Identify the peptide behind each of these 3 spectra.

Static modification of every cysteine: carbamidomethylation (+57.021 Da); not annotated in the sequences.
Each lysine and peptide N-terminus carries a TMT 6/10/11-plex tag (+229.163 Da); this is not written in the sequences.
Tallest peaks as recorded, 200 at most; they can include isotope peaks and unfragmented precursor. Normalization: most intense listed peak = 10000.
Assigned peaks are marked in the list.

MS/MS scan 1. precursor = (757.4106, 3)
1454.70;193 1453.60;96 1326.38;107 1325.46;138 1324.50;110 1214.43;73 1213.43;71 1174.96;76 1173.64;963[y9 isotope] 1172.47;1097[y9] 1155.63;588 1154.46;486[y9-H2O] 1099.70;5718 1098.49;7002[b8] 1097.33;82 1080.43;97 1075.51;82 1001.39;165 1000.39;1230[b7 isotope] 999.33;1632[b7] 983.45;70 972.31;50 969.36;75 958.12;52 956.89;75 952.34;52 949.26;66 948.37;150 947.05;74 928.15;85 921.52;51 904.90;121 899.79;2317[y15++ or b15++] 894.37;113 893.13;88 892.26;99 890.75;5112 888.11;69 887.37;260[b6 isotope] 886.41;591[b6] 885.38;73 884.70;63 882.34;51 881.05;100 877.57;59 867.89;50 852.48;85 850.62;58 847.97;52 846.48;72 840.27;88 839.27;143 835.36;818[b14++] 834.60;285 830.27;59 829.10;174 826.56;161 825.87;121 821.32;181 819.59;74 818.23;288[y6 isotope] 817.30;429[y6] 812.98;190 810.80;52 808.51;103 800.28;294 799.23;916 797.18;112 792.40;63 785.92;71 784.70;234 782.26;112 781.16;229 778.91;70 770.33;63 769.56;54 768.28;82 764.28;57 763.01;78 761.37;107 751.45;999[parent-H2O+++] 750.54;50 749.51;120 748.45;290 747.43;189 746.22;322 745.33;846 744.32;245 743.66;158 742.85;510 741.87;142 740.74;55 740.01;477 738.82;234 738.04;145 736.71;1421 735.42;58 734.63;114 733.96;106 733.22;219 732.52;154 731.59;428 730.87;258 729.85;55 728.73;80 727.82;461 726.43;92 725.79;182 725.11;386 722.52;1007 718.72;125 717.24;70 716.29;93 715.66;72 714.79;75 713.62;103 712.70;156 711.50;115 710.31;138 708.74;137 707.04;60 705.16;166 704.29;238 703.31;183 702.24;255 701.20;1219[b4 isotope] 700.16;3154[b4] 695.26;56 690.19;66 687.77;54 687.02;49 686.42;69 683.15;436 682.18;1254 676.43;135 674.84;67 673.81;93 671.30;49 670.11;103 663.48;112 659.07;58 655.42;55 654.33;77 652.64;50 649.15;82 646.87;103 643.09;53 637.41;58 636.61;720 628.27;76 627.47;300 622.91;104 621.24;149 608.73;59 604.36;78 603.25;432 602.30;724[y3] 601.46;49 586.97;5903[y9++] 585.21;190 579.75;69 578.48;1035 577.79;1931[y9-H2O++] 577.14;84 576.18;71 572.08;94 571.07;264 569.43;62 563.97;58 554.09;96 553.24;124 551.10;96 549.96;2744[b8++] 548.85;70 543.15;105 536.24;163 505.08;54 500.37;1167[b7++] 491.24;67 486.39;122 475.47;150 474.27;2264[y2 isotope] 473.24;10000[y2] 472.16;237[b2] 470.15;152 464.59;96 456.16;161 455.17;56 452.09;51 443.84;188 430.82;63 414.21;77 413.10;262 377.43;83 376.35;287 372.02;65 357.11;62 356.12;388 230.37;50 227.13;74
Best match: ELIDEGIVPEEGGTEPK, very high, 99%

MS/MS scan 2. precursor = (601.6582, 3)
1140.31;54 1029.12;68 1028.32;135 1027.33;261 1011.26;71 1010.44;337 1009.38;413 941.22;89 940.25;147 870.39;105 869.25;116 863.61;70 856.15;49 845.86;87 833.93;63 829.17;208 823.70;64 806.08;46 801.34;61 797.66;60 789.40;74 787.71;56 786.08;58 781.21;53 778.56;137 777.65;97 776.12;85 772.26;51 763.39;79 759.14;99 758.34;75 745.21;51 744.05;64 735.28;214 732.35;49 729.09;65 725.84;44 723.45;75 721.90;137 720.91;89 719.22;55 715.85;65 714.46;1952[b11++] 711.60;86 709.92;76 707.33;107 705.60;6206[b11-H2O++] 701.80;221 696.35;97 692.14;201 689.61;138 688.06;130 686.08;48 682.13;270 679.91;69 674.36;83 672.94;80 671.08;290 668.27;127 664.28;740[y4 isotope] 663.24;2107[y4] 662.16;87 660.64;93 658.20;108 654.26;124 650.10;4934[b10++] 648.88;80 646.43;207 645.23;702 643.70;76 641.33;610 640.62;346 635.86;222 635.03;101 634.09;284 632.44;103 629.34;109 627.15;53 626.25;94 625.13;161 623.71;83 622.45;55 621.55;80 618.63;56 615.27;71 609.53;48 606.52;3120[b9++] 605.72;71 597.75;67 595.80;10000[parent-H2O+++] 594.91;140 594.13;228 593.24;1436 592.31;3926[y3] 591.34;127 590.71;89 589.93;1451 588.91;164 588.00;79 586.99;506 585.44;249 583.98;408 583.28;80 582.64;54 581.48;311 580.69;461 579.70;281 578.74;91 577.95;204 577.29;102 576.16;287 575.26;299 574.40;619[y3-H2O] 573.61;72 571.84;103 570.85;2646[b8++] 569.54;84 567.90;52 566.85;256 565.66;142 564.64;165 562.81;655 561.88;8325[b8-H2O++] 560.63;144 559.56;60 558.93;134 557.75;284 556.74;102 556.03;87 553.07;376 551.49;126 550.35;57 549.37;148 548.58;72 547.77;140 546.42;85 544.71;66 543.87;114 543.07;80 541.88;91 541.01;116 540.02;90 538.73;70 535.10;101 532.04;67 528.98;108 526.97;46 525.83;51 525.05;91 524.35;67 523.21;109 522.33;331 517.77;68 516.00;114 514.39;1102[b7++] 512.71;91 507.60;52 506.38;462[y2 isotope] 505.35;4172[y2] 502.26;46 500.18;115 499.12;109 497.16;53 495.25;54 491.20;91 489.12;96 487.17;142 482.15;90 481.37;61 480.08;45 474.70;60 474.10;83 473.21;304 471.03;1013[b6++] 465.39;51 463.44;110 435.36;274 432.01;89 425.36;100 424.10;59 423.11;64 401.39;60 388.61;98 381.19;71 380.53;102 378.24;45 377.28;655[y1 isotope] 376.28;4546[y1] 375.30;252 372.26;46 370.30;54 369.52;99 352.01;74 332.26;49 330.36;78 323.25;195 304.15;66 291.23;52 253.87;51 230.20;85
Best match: EM[+15.9949]SLYASLASEK, very high, 99%

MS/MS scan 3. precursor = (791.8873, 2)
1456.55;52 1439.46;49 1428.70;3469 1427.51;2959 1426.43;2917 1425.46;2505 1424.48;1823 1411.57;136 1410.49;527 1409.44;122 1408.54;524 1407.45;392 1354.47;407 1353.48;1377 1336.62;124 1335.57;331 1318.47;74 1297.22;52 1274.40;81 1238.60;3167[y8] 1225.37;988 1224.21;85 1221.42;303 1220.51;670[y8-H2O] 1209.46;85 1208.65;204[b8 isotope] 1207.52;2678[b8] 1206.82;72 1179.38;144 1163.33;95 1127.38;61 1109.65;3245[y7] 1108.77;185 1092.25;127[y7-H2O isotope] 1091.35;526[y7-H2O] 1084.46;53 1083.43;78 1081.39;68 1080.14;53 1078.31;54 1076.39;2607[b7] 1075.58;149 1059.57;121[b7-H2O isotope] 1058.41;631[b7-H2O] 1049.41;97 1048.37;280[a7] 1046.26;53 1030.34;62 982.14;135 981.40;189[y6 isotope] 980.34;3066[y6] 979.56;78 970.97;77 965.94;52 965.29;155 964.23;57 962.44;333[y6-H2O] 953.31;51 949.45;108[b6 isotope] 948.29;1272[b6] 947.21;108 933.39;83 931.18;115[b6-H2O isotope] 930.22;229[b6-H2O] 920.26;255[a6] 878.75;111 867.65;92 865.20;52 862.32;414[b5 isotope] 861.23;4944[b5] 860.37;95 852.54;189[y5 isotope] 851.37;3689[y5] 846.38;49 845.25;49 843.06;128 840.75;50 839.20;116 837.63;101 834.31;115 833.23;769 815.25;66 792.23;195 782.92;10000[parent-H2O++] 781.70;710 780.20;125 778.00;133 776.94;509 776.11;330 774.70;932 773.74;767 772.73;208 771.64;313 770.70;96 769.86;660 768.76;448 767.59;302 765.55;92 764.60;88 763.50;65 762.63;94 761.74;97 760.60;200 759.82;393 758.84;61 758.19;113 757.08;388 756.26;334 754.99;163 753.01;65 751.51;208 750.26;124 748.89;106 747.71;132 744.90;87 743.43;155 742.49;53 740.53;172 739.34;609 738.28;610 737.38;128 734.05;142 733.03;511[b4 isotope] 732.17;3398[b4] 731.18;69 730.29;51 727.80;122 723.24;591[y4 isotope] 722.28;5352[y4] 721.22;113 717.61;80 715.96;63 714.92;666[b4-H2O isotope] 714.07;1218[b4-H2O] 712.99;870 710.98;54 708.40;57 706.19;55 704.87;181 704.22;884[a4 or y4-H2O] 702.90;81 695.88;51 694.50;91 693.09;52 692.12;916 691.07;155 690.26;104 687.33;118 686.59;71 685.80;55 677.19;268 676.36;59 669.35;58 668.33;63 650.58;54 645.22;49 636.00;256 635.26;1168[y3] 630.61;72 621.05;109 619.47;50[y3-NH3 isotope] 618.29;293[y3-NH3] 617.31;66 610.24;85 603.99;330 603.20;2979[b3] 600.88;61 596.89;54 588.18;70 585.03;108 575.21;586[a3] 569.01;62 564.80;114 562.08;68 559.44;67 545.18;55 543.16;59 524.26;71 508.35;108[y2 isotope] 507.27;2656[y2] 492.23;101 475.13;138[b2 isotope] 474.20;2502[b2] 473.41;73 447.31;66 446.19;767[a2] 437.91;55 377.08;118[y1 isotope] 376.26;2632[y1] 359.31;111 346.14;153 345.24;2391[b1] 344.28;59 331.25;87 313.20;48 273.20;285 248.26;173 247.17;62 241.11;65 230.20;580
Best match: DEEEESQMK, very high, 99%

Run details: Species: Mus musculus. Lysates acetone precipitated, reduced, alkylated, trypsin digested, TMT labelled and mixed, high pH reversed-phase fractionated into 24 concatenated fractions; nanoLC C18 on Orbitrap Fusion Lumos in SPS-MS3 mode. Digest: trypsin. Fragmentation used: CID. The fragment scans are low resolution (about ±0.5 m/z).